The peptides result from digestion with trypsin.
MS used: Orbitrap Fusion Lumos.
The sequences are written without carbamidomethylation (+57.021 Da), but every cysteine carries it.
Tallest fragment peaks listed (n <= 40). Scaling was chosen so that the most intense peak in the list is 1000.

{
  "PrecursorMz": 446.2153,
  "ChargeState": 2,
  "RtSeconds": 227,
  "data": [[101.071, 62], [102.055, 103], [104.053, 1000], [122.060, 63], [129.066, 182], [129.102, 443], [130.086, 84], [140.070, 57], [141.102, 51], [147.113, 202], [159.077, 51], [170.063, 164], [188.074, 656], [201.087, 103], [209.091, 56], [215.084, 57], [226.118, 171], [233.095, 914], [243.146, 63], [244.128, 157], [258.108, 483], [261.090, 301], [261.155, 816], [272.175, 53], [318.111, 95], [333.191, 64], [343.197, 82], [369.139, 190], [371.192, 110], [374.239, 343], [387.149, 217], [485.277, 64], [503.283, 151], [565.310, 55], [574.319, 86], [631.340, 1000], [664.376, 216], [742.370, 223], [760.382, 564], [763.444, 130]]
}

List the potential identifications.
MEGAEINK (99%)

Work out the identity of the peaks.
101.07	int GA-CO
102.06	imm E
104.05	imm M
129.07	int GA
129.10	y1-H2O
130.09	y1-NH3
147.11	y1
201.09	int AE
233.10	a2
243.15	y2-H2O
244.13	y2-NH3
258.11	int EGA
261.09	b2
261.16	y2
318.11	b3
371.19	int GAEI
374.24	y3
387.15	int EGAE
503.28	y4
574.32	y5
631.34	y6
742.37	y7-H2O
760.38	y7

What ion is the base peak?
What appears at m/z 631.340 is y6, namely the last 6 residues (GAEINK), charge 1+.

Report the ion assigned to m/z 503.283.
What appears at m/z 503.283 is y4, namely the last 4 residues (EINK), charge 1+.